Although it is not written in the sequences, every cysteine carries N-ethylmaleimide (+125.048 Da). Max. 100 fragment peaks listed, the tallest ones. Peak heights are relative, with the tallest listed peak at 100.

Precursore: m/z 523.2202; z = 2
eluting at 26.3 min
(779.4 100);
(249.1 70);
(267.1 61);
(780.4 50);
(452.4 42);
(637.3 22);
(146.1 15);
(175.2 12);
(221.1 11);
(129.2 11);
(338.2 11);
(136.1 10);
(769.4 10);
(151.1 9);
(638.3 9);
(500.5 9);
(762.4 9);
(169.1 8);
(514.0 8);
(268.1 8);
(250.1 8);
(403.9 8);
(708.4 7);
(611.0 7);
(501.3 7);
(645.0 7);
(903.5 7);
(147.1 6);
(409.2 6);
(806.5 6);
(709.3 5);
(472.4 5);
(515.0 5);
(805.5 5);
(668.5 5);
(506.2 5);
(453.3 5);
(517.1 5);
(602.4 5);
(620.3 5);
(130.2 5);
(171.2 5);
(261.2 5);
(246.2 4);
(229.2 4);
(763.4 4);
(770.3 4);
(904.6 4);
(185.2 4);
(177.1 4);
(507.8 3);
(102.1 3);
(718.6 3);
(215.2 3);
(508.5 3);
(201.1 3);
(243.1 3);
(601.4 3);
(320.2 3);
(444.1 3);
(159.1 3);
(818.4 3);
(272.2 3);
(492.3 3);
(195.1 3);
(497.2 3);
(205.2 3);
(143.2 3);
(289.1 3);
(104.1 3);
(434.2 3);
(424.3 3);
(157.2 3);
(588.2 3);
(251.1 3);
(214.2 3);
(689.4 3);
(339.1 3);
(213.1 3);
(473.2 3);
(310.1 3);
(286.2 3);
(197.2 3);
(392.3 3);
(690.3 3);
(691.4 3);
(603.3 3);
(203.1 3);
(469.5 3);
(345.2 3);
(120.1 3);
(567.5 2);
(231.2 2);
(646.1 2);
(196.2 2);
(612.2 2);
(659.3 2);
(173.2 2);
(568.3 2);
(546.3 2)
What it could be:
1. EDAANNYAR with a sodium ion in place of a proton (+21.982 Da); the site is not settled | 90%
Ion assignments: {"y7": 779.4, "b2-18": 249.1, "b2": 267.1, "y7 isotope": 780.4, "y5": 637.3, "y1": 175.2, "b3": 338.2, "imm Y": 136.1, "y5 isotope": 638.3, "y7-17": 762.4, "precursor-18(2+)": 514.0, "y6": 708.4, "y2": 246.2, "y2-17": 229.2, "y7-17 isotope": 763.4, "a1": 102.1, "b3-18": 320.2, "y1-18": 157.2, "a3": 310.1}

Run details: Organisms in this study: Homo sapiens and Mus musculus. Sample conditions: extract: in-gel tryptic digest. The protease here was trypsin. Run on Orbitrap Fusion Lumos, fragmented with HCD. Expect fragment mass errors of up to 0.5 m/z.